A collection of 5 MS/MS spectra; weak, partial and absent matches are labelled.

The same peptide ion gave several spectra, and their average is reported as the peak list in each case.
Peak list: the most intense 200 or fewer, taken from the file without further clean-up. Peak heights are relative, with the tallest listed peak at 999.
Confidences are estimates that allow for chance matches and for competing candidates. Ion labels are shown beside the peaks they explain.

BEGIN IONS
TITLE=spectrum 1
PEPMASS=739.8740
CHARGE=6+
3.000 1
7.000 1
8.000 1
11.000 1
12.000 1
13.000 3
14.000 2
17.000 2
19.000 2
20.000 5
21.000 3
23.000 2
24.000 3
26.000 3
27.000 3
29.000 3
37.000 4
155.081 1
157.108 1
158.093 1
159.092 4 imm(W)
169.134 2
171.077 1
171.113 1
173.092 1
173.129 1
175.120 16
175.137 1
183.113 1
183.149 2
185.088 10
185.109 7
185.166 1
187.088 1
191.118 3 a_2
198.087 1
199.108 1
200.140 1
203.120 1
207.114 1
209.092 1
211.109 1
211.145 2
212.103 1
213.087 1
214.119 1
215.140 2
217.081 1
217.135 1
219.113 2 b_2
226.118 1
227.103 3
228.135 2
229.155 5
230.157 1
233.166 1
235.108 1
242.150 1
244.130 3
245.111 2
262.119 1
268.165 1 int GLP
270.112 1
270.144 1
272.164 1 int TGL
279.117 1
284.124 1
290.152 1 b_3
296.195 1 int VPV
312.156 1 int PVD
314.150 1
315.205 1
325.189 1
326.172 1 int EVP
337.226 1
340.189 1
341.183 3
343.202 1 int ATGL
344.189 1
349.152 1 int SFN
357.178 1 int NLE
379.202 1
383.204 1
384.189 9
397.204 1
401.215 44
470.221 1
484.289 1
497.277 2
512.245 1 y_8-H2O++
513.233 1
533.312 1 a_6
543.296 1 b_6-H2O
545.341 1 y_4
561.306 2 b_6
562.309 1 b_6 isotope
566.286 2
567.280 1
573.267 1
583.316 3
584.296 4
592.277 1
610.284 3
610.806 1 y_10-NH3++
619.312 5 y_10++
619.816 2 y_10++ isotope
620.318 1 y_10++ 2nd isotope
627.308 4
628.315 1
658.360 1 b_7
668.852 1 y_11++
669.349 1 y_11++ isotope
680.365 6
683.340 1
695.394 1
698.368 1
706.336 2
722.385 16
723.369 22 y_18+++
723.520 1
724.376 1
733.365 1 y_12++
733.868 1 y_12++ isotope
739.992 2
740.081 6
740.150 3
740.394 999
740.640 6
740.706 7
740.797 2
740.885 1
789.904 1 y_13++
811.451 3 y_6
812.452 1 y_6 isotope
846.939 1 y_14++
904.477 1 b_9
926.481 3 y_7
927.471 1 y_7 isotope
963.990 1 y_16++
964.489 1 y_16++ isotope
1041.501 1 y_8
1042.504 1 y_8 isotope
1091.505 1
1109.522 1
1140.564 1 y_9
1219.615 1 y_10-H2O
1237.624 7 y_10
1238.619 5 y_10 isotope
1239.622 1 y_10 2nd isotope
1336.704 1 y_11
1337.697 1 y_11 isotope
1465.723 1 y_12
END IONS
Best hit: AFATGLPVFMVNTNTWQTSLSLQSFNLEVPVDDHERIEK (prob. 90%)
Mods: none
Formula: C199H305N51O62S
Calculated mass: 4433.2002 Da
Intensity explained: 6%
Backbone bonds with an ion: 17 of 38
From protein: Phosphate acetyltransferase (pta, P0A9M8)

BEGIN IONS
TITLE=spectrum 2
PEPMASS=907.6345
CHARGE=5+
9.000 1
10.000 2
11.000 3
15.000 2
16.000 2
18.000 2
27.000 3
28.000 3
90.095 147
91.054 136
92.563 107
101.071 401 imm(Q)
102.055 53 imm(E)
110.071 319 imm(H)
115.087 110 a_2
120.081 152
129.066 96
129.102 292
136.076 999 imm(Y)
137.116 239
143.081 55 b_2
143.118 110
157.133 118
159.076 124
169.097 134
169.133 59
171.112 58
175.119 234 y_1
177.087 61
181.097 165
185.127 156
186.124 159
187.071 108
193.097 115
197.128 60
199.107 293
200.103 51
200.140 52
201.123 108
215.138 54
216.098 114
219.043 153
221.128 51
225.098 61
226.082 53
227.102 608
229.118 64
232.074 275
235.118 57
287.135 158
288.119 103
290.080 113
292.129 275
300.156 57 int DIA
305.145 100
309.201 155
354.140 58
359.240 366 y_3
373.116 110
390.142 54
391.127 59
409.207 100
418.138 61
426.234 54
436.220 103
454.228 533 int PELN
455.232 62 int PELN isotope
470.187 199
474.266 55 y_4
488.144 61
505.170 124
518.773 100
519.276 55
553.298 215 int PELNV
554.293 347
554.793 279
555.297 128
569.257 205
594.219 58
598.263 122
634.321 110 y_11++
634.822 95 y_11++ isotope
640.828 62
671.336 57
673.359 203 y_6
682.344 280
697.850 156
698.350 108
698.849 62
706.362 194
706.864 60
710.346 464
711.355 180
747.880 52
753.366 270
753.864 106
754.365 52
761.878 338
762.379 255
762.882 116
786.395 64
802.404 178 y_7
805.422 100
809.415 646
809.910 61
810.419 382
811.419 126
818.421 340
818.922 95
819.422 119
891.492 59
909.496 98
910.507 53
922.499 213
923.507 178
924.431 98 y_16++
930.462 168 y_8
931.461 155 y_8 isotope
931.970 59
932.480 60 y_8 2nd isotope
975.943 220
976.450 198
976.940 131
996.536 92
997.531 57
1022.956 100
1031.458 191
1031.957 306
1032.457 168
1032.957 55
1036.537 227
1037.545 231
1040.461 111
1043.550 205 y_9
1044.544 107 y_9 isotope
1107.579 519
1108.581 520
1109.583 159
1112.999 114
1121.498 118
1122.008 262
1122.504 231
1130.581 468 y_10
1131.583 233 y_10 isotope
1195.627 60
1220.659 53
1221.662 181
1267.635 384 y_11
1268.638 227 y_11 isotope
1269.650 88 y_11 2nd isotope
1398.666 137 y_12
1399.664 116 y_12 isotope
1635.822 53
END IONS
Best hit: AAMEDVLKVQDQNQIPELNVYQC[+57.0215]GTYQMHSLQEAQDIAR (prob. 90%)
Mods: carbamidomethylation on C23
Formula: C192H305N55O66S3
Calculated mass: 4533.1363 Da
Intensity explained: 27%
Backbone bonds with an ion: 12 of 38
From protein: S-ribosylhomocysteine lyase (luxS, P45578)

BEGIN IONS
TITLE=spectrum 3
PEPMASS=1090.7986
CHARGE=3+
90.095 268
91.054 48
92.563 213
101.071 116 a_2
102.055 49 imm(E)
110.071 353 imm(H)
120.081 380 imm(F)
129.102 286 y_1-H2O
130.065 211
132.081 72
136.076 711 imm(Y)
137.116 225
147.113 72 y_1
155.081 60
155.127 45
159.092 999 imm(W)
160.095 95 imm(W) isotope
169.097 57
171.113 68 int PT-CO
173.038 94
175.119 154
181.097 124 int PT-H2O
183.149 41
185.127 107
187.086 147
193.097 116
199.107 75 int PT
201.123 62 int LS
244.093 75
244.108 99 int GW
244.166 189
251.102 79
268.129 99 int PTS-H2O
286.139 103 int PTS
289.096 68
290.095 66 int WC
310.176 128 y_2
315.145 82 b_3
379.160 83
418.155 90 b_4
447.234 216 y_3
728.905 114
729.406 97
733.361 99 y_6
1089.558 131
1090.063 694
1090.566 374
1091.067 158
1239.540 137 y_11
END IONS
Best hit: AGWCADYN[+0.9840]EPTSFLNTM[+15.9949]LSNSSMNTAHYK (prob. 50%) or AGWCADYNEPTSFLN[+0.9840]TM[+15.9949]LSNSSMNTAHYK (prob. 35%)
Same sequence; the site is what is uncertain.
From protein: Periplasmic oligopeptide-binding protein OppA (oppA, P23843)

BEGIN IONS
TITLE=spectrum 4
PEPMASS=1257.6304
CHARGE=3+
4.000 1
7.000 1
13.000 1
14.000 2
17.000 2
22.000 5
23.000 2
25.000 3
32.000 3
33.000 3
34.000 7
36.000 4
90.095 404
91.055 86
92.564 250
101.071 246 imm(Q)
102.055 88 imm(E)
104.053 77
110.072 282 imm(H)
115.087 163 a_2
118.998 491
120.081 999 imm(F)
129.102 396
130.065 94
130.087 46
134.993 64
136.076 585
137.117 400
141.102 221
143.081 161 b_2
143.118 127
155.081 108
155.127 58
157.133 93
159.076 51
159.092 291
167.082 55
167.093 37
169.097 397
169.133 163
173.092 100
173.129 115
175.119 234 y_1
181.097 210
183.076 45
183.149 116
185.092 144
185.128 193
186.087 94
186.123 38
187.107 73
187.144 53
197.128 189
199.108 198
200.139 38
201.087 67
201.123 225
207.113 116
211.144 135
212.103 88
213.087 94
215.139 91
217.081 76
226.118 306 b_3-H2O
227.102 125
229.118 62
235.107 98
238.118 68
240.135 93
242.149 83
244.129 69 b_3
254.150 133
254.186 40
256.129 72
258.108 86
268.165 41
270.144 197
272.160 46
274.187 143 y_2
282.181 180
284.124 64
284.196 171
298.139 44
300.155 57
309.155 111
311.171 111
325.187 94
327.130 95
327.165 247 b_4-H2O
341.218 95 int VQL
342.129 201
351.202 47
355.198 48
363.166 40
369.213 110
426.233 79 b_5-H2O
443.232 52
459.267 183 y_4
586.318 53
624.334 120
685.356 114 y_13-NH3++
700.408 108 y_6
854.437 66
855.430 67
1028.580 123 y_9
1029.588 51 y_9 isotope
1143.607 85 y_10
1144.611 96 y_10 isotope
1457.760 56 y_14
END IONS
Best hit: AATTVN[+0.9840]GGTVHFKGEVVNAACAVDAGSVDQTVQLGQVR (prob. 40%) or AATTVNGGTVHFKGEVVN[+0.9840]AACAVDAGSVDQTVQLGQVR (prob. 20%)
Same sequence; the site is what is uncertain.

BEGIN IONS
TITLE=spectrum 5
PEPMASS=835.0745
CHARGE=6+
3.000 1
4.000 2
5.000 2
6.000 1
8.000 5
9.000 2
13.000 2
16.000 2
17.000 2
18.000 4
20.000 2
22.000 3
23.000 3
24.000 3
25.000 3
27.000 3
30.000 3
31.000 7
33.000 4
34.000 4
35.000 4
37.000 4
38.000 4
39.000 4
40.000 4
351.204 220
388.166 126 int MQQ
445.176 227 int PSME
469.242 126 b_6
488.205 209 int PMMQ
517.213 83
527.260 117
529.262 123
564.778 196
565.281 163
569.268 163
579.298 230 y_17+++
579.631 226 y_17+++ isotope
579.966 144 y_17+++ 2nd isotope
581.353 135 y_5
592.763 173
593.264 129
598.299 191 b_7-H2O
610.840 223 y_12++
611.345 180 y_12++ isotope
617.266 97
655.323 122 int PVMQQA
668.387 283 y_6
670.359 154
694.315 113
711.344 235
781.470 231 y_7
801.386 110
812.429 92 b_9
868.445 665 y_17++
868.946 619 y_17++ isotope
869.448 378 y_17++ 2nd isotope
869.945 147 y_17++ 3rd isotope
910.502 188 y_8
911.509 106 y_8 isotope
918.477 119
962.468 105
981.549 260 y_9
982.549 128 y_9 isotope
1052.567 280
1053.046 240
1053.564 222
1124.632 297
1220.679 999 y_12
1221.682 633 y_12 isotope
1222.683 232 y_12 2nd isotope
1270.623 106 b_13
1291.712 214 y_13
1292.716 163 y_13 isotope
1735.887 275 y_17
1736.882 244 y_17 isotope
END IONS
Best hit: AAPAASFPVMQQAYAAPMMQQPAQSN[+0.9840]AAAPATVPSMEAPAAAEISGHIVR (prob. 60%)

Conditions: organism=Escherichia coli. MS2 fragmentation method: HCD.